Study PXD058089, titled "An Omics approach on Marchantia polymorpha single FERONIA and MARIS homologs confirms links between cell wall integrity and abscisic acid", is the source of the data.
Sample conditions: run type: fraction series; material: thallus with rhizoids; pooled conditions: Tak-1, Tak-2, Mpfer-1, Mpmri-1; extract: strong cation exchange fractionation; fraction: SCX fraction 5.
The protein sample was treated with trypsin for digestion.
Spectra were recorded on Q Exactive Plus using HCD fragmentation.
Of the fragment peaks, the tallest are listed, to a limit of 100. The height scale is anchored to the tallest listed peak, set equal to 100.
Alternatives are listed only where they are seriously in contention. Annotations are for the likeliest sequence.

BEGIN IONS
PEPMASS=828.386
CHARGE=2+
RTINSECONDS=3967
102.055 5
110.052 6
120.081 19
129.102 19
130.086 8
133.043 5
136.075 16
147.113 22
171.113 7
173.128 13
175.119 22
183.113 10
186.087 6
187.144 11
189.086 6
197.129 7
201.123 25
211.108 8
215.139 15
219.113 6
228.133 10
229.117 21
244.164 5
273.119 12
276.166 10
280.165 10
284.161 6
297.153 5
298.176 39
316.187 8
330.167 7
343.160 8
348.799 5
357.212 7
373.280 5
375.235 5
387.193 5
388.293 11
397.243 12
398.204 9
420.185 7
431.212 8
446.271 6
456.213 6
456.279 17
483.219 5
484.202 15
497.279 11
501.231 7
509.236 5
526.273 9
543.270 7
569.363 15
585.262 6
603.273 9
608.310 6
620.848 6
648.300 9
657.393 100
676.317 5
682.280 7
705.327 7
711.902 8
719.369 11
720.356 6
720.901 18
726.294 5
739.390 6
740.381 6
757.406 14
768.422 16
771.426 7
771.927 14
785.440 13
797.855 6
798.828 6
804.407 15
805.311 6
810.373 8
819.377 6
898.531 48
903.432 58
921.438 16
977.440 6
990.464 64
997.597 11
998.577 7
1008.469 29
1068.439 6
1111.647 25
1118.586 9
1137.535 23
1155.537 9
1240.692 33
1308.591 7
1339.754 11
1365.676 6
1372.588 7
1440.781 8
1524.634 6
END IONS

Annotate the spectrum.
175.119 → y1
276.166 → y2
375.235 → y3
446.271 → y4
719.369 → y7
921.438 → y8
1008.469 → y9
1155.537 → y10
229.117 → b2
330.167 → b3
387.193 → b4
501.231 → b5
648.300 → b6
903.432 → y8-H2O
990.464 → y9-H2O
1137.535 → y10-H2O
1308.591 → y12-H2O
705.327 → y13-H2O++
211.108 → b2-H2O
483.219 → b5-H2O
484.202 → b5-NH3
201.123 → a2
819.377 → precursor-H2O++
273.119 → int(TGN)
420.185 → int(TGNF)
102.055 → imm. E
120.081 → imm. F

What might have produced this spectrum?
LDTGNFSW[Oxidation]GSEAVTR (fairly confident)

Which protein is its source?
40S ribosomal protein S8 (AXG93_4343s1180, A0A176VVF4), residues 61 to 75.

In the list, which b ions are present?
b2, b3, b4, b5 and b6.

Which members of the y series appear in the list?
y1, y2, y3, y4, y7, y8, y9 and y10.